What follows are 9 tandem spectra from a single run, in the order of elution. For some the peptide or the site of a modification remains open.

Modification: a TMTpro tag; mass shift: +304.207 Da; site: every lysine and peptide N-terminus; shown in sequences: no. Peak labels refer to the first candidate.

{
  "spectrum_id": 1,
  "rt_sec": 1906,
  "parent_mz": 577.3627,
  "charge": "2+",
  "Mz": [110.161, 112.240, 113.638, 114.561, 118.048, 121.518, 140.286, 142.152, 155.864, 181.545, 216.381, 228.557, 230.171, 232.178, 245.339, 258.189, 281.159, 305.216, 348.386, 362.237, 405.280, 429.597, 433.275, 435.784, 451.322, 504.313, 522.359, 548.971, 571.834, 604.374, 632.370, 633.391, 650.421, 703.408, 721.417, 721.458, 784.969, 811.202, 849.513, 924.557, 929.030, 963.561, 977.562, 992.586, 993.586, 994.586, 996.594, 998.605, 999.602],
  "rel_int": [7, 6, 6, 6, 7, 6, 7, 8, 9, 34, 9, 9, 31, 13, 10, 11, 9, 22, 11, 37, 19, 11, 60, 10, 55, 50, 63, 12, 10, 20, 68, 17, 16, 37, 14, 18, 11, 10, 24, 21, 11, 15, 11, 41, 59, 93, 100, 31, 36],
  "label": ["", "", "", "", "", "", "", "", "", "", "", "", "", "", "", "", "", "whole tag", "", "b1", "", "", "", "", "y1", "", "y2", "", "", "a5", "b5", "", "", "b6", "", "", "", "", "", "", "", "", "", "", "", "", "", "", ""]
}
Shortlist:
* GGGGVAK (0.70)
Precursor neutral mass: 1152.711 Da

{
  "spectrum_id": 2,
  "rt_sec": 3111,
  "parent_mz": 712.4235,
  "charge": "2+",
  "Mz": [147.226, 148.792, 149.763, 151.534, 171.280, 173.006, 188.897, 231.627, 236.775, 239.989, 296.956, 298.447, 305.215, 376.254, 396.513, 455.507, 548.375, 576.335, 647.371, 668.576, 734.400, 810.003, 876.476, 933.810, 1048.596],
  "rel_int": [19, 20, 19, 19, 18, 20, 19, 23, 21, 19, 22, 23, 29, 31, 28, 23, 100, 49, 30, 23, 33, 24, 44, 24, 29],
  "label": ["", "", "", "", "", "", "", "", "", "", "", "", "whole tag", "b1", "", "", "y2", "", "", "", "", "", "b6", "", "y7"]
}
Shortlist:
* AQPSTSPK (0.80)
Precursor neutral mass: 1422.832 Da

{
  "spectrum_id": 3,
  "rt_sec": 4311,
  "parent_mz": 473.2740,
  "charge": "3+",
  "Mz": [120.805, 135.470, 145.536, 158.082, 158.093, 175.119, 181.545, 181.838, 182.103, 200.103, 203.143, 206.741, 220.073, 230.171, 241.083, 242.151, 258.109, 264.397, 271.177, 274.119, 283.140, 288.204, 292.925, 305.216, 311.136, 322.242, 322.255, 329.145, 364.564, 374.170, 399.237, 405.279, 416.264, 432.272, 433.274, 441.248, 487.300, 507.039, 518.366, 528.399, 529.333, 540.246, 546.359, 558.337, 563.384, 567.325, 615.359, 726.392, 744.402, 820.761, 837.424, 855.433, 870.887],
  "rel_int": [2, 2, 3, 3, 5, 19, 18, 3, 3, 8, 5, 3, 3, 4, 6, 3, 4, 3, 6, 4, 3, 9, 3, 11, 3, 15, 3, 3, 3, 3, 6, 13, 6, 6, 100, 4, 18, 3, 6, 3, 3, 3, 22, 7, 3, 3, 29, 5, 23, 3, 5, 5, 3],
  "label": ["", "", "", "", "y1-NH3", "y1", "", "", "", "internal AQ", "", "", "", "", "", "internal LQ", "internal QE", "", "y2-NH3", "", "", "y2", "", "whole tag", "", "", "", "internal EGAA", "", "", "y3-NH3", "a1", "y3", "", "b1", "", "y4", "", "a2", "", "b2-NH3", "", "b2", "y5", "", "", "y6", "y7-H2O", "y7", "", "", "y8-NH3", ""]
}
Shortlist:
* QLQEGAAQLR (0.99)
Species: Mus musculus
Precursor neutral mass: 1416.800 Da

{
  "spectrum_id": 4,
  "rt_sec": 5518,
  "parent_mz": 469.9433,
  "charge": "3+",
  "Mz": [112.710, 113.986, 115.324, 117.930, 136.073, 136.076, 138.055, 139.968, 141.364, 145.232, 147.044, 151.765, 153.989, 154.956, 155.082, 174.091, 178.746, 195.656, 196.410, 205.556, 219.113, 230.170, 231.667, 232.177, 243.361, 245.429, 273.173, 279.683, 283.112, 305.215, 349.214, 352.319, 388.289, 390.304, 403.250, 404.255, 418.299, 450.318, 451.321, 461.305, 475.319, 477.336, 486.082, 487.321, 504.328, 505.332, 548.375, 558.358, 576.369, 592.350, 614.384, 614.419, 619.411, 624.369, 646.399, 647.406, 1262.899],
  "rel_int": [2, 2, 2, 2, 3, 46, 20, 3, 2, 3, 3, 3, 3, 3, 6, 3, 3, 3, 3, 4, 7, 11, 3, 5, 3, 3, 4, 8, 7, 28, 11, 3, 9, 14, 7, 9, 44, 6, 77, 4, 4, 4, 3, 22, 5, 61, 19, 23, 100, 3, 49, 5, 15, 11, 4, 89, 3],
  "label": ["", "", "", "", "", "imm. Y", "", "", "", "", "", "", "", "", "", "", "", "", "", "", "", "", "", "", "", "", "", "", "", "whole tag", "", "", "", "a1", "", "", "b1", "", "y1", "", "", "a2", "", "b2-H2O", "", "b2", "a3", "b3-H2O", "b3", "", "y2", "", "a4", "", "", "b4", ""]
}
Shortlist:
* ISAAM(+15.99)YK (0.99)
Species: Mus musculus
Precursor neutral mass: 1406.808 Da

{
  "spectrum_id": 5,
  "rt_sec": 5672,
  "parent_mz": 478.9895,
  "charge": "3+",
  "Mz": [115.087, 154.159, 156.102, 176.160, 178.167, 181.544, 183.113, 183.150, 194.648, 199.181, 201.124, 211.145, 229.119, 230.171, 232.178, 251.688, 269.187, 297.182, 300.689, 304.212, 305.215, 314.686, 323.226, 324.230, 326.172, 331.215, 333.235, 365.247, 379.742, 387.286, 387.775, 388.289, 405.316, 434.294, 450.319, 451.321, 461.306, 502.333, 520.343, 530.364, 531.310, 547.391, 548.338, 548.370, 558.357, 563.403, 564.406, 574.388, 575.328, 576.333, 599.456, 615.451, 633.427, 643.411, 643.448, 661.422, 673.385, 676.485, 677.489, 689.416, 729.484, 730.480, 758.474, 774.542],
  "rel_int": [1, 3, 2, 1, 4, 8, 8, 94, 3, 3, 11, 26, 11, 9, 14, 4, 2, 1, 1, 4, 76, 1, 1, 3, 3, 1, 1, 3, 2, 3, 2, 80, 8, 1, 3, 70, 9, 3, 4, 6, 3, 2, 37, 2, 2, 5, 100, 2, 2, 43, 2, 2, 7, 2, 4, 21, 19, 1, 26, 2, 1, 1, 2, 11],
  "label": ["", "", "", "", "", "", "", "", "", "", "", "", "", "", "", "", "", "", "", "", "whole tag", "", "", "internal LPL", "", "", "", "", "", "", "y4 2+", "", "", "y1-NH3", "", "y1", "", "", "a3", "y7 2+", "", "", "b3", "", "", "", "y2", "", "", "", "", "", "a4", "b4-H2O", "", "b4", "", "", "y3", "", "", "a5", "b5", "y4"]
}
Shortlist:
* ATALPLLK (0.99)
Species: Mus musculus
Precursor neutral mass: 1433.947 Da

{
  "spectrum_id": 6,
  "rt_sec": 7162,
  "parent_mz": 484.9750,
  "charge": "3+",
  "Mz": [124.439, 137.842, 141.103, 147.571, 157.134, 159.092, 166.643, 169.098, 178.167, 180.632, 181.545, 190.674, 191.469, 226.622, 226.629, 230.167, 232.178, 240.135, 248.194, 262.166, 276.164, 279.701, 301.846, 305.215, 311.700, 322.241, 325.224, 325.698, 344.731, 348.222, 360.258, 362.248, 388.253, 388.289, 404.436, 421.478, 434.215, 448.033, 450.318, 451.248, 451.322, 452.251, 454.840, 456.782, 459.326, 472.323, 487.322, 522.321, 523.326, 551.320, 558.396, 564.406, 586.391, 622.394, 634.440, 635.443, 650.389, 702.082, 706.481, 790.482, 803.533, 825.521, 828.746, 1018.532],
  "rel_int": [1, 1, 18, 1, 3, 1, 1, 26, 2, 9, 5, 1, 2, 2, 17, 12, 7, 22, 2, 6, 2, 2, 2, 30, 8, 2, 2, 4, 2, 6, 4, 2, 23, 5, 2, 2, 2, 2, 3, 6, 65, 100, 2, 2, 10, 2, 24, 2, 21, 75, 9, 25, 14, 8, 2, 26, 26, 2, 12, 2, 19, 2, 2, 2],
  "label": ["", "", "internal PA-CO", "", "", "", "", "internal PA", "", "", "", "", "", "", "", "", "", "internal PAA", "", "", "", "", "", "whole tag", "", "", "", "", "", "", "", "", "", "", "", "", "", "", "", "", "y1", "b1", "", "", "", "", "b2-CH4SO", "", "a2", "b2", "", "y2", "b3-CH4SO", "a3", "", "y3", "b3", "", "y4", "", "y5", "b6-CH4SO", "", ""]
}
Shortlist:
* M(+15.99)VVPAALK (0.99)
Precursor neutral mass: 1451.903 Da

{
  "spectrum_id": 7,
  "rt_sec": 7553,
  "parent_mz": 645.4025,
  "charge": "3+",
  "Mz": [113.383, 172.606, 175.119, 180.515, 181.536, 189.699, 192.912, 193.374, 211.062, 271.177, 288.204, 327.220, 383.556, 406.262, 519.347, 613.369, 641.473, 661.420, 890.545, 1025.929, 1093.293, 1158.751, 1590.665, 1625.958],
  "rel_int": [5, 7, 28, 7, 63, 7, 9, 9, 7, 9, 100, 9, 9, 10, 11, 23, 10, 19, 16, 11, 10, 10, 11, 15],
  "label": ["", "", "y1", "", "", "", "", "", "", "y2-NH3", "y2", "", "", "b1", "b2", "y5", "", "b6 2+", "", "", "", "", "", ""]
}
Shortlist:
* TIIQKEPIDLR (0.99)
Precursor neutral mass: 1933.186 Da

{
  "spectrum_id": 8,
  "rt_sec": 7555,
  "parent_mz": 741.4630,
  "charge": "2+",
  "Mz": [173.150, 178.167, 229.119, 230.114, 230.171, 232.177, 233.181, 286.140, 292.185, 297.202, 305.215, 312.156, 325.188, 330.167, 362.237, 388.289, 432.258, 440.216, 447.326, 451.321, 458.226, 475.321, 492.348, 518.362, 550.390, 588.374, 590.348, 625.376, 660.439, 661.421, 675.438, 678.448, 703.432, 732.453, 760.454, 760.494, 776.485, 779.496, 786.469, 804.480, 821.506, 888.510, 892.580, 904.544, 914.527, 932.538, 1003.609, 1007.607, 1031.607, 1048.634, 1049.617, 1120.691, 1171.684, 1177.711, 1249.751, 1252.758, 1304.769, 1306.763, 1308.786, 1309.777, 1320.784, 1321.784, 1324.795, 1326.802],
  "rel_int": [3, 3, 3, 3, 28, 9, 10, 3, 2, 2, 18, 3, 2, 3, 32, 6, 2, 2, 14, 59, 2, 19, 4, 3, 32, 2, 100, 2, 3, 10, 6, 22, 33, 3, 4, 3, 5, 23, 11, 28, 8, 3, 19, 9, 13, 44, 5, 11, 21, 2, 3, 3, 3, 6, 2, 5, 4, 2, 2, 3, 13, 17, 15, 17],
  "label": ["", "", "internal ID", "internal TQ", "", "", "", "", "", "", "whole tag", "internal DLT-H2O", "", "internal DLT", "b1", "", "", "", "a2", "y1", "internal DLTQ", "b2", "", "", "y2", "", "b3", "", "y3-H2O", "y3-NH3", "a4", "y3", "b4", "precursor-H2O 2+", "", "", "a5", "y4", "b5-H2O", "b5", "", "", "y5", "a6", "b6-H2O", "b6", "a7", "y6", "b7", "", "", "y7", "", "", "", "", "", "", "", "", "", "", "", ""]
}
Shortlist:
* GIDLTQVK (0.99)
Species: Mus musculus
Precursor neutral mass: 1480.911 Da

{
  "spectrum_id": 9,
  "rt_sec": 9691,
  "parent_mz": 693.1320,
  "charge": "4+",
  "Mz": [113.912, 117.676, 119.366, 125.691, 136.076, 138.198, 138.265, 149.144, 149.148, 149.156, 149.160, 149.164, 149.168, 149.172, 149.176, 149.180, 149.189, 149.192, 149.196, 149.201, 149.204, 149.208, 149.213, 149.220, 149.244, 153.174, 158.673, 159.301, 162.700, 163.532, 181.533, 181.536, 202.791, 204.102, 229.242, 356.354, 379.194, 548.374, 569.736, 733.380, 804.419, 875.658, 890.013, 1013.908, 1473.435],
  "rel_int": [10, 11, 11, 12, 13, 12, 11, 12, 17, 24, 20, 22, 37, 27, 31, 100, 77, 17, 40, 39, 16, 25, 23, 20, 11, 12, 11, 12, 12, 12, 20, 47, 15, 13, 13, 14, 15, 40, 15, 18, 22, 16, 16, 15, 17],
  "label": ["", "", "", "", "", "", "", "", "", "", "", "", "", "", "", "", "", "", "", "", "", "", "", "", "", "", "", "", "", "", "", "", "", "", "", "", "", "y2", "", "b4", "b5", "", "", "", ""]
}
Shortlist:
* QGQDAIPPPDPGEQIFNLPK (0.60)
Precursor neutral mass: 2768.499 Da

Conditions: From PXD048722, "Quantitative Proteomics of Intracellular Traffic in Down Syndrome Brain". Species sampled: Mus musculus. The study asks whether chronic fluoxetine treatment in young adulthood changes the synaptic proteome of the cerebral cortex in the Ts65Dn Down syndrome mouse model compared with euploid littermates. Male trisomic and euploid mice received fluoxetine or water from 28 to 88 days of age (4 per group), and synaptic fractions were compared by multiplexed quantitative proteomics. The sample: strain: Ts65Dn x B6C3F1 offspring; material: cerebral cortex synaptic fraction; extract: Triton-insoluble synaptic fraction. enzyme=trypsin. Spectrometer: Orbitrap Fusion.